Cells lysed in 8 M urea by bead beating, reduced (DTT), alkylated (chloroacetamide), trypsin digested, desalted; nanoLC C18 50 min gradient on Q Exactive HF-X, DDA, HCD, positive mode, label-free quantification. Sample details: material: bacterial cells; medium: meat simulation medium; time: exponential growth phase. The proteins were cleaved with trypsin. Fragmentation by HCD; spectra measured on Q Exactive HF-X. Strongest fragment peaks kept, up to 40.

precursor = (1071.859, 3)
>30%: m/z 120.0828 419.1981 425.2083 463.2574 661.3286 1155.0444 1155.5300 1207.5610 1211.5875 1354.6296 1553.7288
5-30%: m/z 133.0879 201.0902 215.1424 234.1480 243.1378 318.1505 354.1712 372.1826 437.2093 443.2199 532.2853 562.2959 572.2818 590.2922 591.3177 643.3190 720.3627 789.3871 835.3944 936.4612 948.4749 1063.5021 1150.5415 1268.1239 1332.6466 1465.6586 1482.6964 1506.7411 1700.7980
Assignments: 1506.7411 -> y12 | 1268.1239 -> y22^2 | 1332.6466 -> y23^2 +E | 437.2093 -> b4 | 572.2818 -> y4-NH3 | 318.1505 -> b3-H2O | 419.1981 -> b4-H2O | 532.2853 -> b5-H2O | 661.3286 -> b6-H2O | 463.2574 -> int TFTI | 120.0828 -> imm(F)
Top hit: STFTIELLNDDADGSKPTAEYIQDQWQK, 60%; alternatively other, 40%
Observed mass: 3212.555 Da